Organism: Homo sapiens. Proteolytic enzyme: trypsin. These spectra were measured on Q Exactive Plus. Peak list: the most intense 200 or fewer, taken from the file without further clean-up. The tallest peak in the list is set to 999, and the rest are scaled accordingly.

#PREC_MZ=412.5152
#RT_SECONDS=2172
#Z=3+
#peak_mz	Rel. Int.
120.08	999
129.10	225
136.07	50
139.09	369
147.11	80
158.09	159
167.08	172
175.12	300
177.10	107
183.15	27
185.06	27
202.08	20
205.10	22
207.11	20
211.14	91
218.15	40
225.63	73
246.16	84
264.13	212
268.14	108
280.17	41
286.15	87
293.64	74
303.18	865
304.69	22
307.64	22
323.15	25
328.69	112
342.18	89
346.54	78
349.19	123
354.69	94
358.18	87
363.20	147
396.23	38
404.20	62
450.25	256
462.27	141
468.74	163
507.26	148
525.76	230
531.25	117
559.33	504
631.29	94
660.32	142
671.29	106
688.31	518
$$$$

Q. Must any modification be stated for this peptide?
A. Yes, it is modified: phosphorylation on S5.

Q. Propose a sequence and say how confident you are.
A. SNRFS[Phospho]GGFGAR
How sure: 0.99
Could also be: none close

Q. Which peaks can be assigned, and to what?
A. y1 175.12; y2 246.16; y3 303.18; y4 450.25; y4^2 225.63; y5 507.26; b2 202.08; b3 358.18; y1-17 158.09; y3-17 286.15; y9-98^2 468.74; y10-98^2 525.76; b2-17 185.06; b6-98 631.29; b7-98 688.31; internal GF-28 177.10; internal GF 205.10; imm F 120.08

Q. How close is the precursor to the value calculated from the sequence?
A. A theoretical m/z of 412.5154 puts the error at -0.5 ppm.

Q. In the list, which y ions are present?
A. y1, y2, y3, y4 and y5.